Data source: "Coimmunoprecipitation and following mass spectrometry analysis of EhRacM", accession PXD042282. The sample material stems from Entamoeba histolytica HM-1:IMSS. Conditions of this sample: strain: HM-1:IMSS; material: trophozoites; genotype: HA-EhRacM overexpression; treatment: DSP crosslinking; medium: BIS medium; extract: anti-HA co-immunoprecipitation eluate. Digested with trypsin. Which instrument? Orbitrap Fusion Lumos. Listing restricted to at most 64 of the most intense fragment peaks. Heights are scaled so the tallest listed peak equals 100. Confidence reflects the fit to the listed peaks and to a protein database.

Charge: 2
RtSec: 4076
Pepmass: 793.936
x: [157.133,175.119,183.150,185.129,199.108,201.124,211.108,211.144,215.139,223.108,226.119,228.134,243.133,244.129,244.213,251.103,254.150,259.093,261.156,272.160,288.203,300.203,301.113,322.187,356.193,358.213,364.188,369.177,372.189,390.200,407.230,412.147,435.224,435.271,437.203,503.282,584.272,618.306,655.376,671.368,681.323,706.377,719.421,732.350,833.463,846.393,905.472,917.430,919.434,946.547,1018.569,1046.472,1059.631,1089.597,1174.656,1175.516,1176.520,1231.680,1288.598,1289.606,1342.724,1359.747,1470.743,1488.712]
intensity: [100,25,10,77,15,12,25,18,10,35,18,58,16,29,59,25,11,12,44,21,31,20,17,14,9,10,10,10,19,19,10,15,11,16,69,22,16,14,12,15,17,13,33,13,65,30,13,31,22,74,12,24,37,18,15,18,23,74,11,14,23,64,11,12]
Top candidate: VQQGDILNGQVIFR
Match confidence: secure
Backbone bonds with an ion: 10 of 13 | Protein match: WW domain-containing protein (EHI_188220, C4M196) | Taxon: Entamoeba histolytica | Neutral mass: 1585.857 Da | Order not shown by the fragments: V1-Q2, G9-V11
What each peak is:
* 175.119 = y1
* 211.108 = b2-NH3
* 228.134 = b2
* 301.113 = internal QGD
* 322.187 = y2
* 356.193 = b3
* 435.271 = y3
* 671.368 = y12-H2O++
* 719.421 = y6
* 833.463 = y7
* 946.547 = y8
* 1059.631 = y9
* 1174.656 = y10
* 1231.680 = y11
* 1359.747 = y12